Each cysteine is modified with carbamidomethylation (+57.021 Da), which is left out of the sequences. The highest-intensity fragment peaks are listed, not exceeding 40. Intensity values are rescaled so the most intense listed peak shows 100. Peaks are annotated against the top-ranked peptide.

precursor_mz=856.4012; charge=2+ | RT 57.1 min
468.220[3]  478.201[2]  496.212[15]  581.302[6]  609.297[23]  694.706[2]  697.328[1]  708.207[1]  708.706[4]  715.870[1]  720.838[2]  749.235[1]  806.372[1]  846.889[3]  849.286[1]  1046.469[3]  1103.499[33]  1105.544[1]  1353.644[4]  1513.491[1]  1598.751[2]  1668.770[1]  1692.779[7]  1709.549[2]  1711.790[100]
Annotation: 1711.790 (parent) | 1103.499 (y9) | 609.297 (b6) | 496.212 (b5) | 581.302 (a6) | 1353.644 (y11) | 468.220 (a5) | 478.201 (b5-H2O) | 720.838 (y12^2) | 1598.751 (y14) | 806.372 (y6)
Plausible peptides:
* [Acetyl]-AGTSHIPAEEMEELR (90%)
Mods: acetylation on the N-terminus; Calculated monoisotopic mass: 1710.7883 Da; Cleavages seen: 6 of 14; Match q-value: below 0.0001; Order taken from the database: G2-T3, P7-E9, E10-R15

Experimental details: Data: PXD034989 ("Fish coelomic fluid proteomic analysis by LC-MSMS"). Peptides were generated by digestion with trypsin. Spectra from timsTOF Pro.